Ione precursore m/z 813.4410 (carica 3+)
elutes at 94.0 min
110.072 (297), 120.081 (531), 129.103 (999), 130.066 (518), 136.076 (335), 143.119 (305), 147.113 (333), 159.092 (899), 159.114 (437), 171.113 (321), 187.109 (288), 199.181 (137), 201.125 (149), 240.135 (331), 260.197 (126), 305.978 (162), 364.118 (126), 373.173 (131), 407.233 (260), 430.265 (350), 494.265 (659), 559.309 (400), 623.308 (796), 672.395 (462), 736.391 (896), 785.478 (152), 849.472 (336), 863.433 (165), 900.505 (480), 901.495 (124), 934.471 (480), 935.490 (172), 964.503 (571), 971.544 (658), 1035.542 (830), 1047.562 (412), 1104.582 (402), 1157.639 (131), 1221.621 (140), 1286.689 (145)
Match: LKGYTNWAIGLSVADLIESM(ox)LK
Conf.: 99%
Elemental formula: C111H180N26O33S
Calculated mass: 2437.2927 Da
Mass error: +3.5 ppm
Explained intensity: 84%
Backbone bonds with an ion: 13 of 21
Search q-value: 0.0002
Organism: Homo sapiens
Order not shown by the fragments: L1-W7, L11-V13
Annotated peaks:
110.072 (297) (?), 120.081 (531) (?), 129.103 (999) (y(1)-H2O), 130.066 (518) (?), 136.076 (335) (Y immonium), 143.119 (305) (int(IG-CO)), 147.113 (333) (y(1)), 159.092 (899) (W immonium), 159.114 (437) (int(SV-CO)), 171.113 (321) (int(IG)), 187.109 (288) (int(SV)), 199.181 (137) (?), 201.125 (149) (int(LS)), 240.135 (331) (?), 260.197 (126) (y(2)), 305.978 (162) (?), 364.118 (126) (int(ESM(ox))), 373.173 (131) (int(SVAD)), 407.233 (260) (y(3)), 430.265 (350) (y(4)-CH4SO), 494.265 (659) (y(4)), 559.309 (400) (y(5)-CH4SO), 623.308 (796) (y(5)), 672.395 (462) (y(6)-CH4SO), 736.391 (896) (y(6)), 785.478 (152) (y(7)-CH4SO), 849.472 (336) (y(7)), 863.433 (165) (b(7)), 900.505 (480) (y(8)-CH4SO), 901.495 (124) (?), 934.471 (480) (b(8)), 935.490 (172) (?), 964.503 (571) (y(8)), 971.544 (658) (y(9)-CH4SO), 1035.542 (830) (y(9)), 1047.562 (412) (b(9)), 1104.582 (402) (b(10)), 1157.639 (131) (y(11)-CH4SO), 1221.621 (140) (?), 1286.689 (145) (b(12)-H2O)

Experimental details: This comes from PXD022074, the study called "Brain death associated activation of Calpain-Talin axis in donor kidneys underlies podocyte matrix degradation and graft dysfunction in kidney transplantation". This one is from Homo sapiens. Sample details: run type: fraction series; material: kidney cortex biopsy, pooled; fraction: gel slice 17. Digestion of the proteins employed trypsin. Instrument: Q Exactive HF.